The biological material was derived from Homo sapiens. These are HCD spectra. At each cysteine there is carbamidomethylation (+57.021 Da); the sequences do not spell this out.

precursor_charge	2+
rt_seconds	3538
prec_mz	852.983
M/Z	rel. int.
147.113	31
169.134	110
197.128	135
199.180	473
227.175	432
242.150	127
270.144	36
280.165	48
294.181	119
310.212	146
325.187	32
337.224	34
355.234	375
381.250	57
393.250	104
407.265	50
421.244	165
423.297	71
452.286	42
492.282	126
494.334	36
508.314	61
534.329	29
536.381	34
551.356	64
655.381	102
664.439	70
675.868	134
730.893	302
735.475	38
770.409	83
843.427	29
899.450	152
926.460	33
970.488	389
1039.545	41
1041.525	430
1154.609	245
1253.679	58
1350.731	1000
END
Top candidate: ILQPVLAAEDFTIFK (confidence 99%)
PTMs: none | Chemical formula: C82H129N17O22 | Matched intensity: 88% | Cleavages seen: 13 of 14 | Organism: Homo sapiens | Neutral mass: 1703.951 Da | Residues the ladder does not order: none
Identified fragments: 147.113: y1; 169.134: internal PV-28; 197.128: internal PV; 199.180: a2; 227.175: b2; 242.150: internal LQ; 294.181: y2; 310.212: internal PVL; 325.187: internal QPV; 337.224: b3-18; 355.234: b3; 381.250: internal PVLA; 407.265: y3; 452.286: b4; 508.314: y4; 534.329: b5-17; 551.356: b5; 655.381: y5; 664.439: b6; 675.868: y12^2; 730.893: y13-18^2; 735.475: b7; 770.409: y6; 899.450: y7; 970.488: y8; 1041.525: y9; 1154.609: y10; 1253.679: y11; 1350.731: y12